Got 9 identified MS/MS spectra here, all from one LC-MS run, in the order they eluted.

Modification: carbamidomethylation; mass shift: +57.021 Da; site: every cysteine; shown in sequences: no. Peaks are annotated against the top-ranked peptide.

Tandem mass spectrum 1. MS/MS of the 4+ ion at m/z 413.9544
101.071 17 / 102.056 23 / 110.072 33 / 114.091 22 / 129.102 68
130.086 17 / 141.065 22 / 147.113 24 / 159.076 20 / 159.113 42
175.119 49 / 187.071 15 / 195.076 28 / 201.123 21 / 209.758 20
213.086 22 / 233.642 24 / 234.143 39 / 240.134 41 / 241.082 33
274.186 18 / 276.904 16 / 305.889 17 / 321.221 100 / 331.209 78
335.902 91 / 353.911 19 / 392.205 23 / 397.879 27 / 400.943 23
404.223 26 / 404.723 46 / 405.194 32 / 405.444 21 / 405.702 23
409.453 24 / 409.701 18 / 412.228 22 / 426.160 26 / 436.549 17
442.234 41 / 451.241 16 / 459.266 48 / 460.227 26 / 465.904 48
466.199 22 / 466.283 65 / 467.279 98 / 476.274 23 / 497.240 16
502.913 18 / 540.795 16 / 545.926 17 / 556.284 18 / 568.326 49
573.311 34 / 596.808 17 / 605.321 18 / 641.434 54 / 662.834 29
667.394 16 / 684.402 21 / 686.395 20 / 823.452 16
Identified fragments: [(331.209, "y3"), (175.119, "y1"), (465.904, "y12^3"), (459.266, "y4"), (573.311, "y5"), (241.082, "b2-17"), (110.072, "H immonium"), (662.834, "y11^2"), (426.160, "b4-18"), (409.453, "precursor-18^4"), (102.056, "E immonium"), (476.274, "y8^2"), (412.228, "y7^2"), (686.395, "y6"), (605.321, "y10^2"), (556.284, "y5-17"), (409.701, "precursor-17^4"), (274.186, "y2"), (596.808, "y10-17^2"), (101.071, "a1"), (540.795, "y9^2"), (823.452, "y7")]
Rank 1: QEADEEKHLNQGVR
Certainty: confident, 99%
Error: -1.8 ppm; Intensity explained: 32%; Species: Homo sapiens; Measured neutral mass: 1651.788 Da

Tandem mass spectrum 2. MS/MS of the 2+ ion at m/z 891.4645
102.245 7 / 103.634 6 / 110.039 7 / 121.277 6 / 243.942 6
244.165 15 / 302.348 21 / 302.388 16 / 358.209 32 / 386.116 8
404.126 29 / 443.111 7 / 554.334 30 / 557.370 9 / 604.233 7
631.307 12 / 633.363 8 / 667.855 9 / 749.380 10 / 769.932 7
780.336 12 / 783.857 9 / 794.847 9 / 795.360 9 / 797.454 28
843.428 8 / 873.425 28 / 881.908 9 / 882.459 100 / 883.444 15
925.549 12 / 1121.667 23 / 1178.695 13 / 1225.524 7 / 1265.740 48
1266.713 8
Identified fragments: [(882.459, "precursor-18^2"), (1265.740, "y14"), (358.209, "y4"), (554.334, "y6"), (404.126, "b3"), (797.454, "y9"), (1121.667, "y12"), (244.165, "y2"), (1178.695, "y13"), (925.549, "y10"), (633.363, "y14^2"), (386.116, "b3-18"), (769.932, "y16^2"), (604.233, "b5")]
Rank 1: ENCISGPVKATAPVGGPK
Certainty: confident, 99%
Error: +0.2 ppm; Intensity explained: 61%; Species: Homo sapiens; Measured neutral mass: 1780.914 Da

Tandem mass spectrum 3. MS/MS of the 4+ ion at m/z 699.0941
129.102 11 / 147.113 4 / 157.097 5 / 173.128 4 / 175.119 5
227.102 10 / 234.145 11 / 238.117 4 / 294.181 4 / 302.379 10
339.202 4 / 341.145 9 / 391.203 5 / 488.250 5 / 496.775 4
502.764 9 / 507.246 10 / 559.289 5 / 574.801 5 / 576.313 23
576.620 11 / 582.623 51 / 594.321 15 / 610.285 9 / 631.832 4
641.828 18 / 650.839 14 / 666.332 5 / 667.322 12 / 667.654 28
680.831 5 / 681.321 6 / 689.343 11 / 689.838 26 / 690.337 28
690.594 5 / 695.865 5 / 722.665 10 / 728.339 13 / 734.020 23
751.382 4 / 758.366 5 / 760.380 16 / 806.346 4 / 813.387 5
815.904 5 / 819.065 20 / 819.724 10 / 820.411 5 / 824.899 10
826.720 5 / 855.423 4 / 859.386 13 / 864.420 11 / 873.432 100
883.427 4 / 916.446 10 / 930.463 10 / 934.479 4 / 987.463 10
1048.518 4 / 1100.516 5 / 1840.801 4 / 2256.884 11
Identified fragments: [(873.432, "y15^2"), (582.623, "y15^3"), (734.020, "y19^3"), (576.313, "b6-18"), (819.065, "y22^3"), (760.380, "y13^2"), (594.321, "b6"), (234.145, "y2"), (129.102, "y1-18"), (864.420, "y15-18^2"), (824.899, "y14^2"), (227.102, "internal PE"), (916.446, "b9-18"), (930.463, "y16^2"), (987.463, "y17^2"), (341.145, "internal PEN"), (1100.516, "y19^2"), (820.411, "b8"), (815.904, "y14-18^2"), (695.865, "y12^2"), (574.801, "y10^2"), (147.113, "y1"), (339.202, "b3"), (934.479, "b9"), (1048.518, "b10"), (751.382, "y13-18^2")]
Rank 1: QPLPSAPENNPEEELASKQKNEESK
Certainty: probable, 90%
Error: +0.3 ppm; Intensity explained: 53%; Species: Homo sapiens; Measured neutral mass: 2792.347 Da

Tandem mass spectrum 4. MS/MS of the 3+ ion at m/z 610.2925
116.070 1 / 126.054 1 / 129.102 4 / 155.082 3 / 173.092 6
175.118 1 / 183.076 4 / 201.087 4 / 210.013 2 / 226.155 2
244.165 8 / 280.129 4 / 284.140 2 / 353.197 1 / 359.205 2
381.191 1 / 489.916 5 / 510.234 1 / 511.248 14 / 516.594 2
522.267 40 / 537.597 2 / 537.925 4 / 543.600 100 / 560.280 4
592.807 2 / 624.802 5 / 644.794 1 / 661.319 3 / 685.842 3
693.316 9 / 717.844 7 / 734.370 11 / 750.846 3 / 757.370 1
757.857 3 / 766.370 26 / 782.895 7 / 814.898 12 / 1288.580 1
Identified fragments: [(543.600, "y14^3"), (766.370, "y13^2"), (511.248, "y13^3"), (814.898, "y14^2"), (734.370, "y13-64^2"), (244.165, "y2"), (717.844, "y12^2"), (782.895, "y14-64^2"), (173.092, "a2"), (624.802, "y11^2"), (129.102, "y1-18"), (201.087, "b2"), (560.280, "y10^2"), (280.129, "b3-18"), (183.076, "b2-18"), (685.842, "y12-64^2"), (757.857, "y13-17^2"), (592.807, "y11-64^2"), (226.155, "y2-18"), (757.370, "y13-18^2"), (510.234, "internal PPWE"), (381.191, "internal PPW")]
Rank 1: EAPPWENSSM[+15.9949]RGLNPK
Certainty: probable, 90%
Error: -0.9 ppm; Intensity explained: 73%; Species: Homo sapiens; Measured neutral mass: 1827.856 Da

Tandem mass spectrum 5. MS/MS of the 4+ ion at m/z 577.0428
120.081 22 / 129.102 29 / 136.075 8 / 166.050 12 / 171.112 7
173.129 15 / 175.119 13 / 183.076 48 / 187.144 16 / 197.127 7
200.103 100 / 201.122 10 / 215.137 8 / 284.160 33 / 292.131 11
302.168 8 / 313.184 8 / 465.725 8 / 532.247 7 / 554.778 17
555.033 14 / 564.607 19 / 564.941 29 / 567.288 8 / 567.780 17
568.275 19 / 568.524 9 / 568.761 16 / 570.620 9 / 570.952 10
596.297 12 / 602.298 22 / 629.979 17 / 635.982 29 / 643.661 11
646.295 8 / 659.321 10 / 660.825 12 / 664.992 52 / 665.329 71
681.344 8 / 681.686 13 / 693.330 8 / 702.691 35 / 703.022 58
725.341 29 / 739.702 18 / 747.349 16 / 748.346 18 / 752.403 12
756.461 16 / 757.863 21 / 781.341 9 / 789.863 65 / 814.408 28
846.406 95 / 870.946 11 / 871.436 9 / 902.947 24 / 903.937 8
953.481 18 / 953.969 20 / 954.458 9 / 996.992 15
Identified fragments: [(200.103, "b2"), (846.406, "y13^2"), (665.329, "y16^3 isotope"), (789.863, "y12^2"), (703.022, "y17^3 isotope"), (664.992, "y16^3"), (183.076, "b2-17"), (702.691, "y17^3"), (635.982, "y15^3"), (725.341, "y11^2"), (564.941, "y13^3 isotope"), (814.408, "y13-64^2"), (902.947, "y14^2"), (602.298, "y14^3"), (757.863, "y12-64^2"), (564.607, "y13^3"), (953.481, "y15^2"), (187.144, "internal TI-28"), (996.992, "y16^2"), (173.129, "internal LS-28"), (175.119, "y1"), (660.825, "y10^2"), (596.297, "y9^2"), (870.946, "y14-64^2"), (201.122, "internal LS"), (781.341, "y12-17^2"), (313.184, "b3"), (215.137, "internal TI"), (532.247, "y8^2"), (197.127, "internal TI-18")]
Rank 1: AQLSTILEEEKAQQEERM[+15.9949]R
Certainty: confident, 99%
Error: +1.8 ppm; Intensity explained: 66%; Species: Homo sapiens; Measured neutral mass: 2304.142 Da

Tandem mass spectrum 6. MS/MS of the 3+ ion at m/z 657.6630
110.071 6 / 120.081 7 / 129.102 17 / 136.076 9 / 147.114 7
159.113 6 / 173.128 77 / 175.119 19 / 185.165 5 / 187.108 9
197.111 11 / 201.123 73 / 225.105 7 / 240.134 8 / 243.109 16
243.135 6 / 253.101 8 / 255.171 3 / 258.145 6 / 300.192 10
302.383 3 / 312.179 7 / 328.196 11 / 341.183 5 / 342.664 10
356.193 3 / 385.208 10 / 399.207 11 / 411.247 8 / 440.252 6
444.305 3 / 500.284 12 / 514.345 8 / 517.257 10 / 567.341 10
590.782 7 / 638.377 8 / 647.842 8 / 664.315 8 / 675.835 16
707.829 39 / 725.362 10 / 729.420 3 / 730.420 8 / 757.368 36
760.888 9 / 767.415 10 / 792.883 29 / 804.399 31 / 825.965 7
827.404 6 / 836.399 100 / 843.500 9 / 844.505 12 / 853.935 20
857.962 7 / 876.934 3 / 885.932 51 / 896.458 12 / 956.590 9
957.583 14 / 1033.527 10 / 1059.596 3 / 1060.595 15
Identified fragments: [(836.399, "y15^2"), (173.128, "a2"), (201.123, "b2"), (885.932, "y16^2"), (707.829, "y12^2"), (757.368, "y13^2"), (804.399, "y15-64^2"), (792.883, "y14^2"), (853.935, "y16-64^2"), (175.119, "y1"), (675.835, "y12-64^2"), (896.458, "y8"), (300.192, "b3"), (517.257, "y9^2"), (767.415, "y7"), (725.362, "y13-64^2"), (567.341, "y5"), (1033.527, "y9"), (760.888, "y14-64^2"), (187.108, "internal VS"), (411.247, "y3"), (240.134, "internal VSA-18"), (664.315, "y11^2"), (638.377, "y6"), (312.179, "y2"), (120.081, "F immonium"), (590.782, "y10^2"), (440.252, "b5-18"), (159.113, "internal VS-28"), (110.071, "H immonium"), (258.145, "internal VSA"), (876.934, "y16-18^2")]
Rank 1: SLVSAVSFM[+15.9949]HEEAGVVHR
Certainty: confident, 99%
Error: -0.4 ppm; Intensity explained: 71%; Species: Homo sapiens; Measured neutral mass: 1969.967 Da

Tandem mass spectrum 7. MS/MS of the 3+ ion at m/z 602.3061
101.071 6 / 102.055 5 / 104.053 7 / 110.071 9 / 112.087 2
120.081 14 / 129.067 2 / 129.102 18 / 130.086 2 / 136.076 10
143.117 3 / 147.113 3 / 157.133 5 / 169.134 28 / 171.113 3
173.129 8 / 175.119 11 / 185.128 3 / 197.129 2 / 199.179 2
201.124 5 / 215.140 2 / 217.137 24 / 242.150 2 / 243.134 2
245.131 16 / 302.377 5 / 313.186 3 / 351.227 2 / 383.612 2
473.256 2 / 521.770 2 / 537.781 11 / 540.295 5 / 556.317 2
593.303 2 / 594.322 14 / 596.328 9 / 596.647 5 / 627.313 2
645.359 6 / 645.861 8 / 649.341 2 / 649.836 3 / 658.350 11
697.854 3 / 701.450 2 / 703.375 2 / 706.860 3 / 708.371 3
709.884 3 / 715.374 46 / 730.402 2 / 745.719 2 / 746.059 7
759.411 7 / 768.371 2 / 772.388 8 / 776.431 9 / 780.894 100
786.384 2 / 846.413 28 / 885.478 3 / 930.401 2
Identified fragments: [(780.894, "y13^2"), (715.374, "y12^2"), (846.413, "y14^2"), (217.137, "a2"), (245.131, "b2"), (594.322, "y10^2"), (175.119, "y1"), (658.350, "y11^2"), (537.781, "y9^2"), (772.388, "y13-17^2"), (104.053, "M immonium"), (101.071, "Q immonium"), (102.055, "E immonium"), (706.860, "y12-17^2"), (649.836, "y11-17^2"), (242.150, "internal QL"), (243.134, "internal LE"), (215.140, "internal LE-28"), (473.256, "y8^2"), (649.341, "y11-18^2"), (701.450, "y6"), (351.227, "y6^2"), (112.087, "R-17 immonium")]
Rank 1: LMMNQLEEDLVSARR
Certainty: confident, 99%
Error: -0.4 ppm; Intensity explained: 59%; Species: Homo sapiens; Measured neutral mass: 1803.896 Da

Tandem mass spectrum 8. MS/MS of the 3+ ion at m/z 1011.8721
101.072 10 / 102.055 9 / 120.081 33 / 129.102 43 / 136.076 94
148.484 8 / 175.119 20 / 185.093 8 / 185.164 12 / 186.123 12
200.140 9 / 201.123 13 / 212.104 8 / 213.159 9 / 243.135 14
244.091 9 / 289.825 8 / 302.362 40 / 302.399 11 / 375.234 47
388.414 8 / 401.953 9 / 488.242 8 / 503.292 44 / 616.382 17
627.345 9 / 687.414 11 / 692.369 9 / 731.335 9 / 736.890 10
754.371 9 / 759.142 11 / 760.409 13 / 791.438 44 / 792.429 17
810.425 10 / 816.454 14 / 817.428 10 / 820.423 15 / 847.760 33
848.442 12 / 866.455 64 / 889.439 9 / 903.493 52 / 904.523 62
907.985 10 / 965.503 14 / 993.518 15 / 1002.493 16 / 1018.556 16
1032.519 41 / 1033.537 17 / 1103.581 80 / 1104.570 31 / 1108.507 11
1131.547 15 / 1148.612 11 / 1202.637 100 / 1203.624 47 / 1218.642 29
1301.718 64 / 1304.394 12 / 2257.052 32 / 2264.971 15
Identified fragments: [(1202.637, "y11"), (136.076, "Y immonium"), (1103.581, "y10"), (1301.718, "y12"), (866.455, "b16^2"), (904.523, "b8"), (903.493, "y8"), (375.234, "y3"), (503.292, "y4"), (791.438, "b7"), (1032.519, "y9"), (1218.642, "b11"), (175.119, "y1"), (616.382, "y5"), (1018.556, "b9"), (816.454, "y7"), (201.123, "internal TV"), (185.164, "internal VI-28"), (687.414, "y6"), (736.890, "b14-18^2"), (907.985, "y17^2"), (101.072, "Q immonium"), (213.159, "internal VI"), (244.091, "internal NE"), (692.369, "b6"), (102.055, "E immonium")]
Rank 1: RTTVAYVINEASQGQLVVAESEALQSLR isolated at M+1
Certainty: probable, 90%
Intensity explained: 59%; Species: Homo sapiens; Measured neutral mass: 3032.594 Da (M+1 peak)

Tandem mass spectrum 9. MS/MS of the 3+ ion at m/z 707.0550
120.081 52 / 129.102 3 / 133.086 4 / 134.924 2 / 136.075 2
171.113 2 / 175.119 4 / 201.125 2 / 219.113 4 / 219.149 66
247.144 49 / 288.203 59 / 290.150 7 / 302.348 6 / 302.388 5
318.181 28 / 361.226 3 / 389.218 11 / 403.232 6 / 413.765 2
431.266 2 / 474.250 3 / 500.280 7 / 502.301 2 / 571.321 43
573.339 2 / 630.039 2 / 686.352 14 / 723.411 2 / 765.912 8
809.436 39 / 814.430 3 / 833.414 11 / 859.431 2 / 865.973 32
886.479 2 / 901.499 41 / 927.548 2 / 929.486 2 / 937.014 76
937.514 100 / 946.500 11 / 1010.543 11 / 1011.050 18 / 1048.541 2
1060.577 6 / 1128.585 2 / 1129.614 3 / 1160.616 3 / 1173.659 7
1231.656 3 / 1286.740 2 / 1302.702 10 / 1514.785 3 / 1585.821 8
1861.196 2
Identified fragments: [(937.514, "y17^2 isotope"), (937.014, "y17^2"), (219.149, "a2"), (288.203, "y2"), (120.081, "F immonium"), (247.144, "b2"), (571.321, "y5"), (901.499, "y16^2"), (809.436, "y14^2"), (865.973, "y15^2"), (318.181, "b3"), (1011.050, "y18^2 isotope"), (686.352, "y6"), (389.218, "b4"), (946.500, "y8"), (833.414, "y7"), (1010.543, "y18^2"), (765.912, "y13^2"), (500.280, "y4"), (1173.659, "b11"), (290.150, "internal FAA"), (403.232, "y3"), (1060.577, "b10"), (175.119, "y1"), (219.113, "internal FA"), (474.250, "b9^2"), (361.226, "a4"), (1286.740, "b12"), (201.125, "internal LS"), (502.301, "b5"), (929.486, "b9-18")]
Rank 1: VFAALSDSRLLLFDAPDLR
Certainty: confident, 99%
Error: -2.0 ppm; Intensity explained: 90%; Species: Homo sapiens; Measured neutral mass: 2118.143 Da

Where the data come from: organism=Homo sapiens. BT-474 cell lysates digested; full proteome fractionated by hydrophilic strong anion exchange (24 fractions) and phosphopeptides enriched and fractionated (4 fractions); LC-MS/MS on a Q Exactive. Sample conditions: material: cultured breast cancer cells. Enzyme: trypsin. Fragmentation = HCD.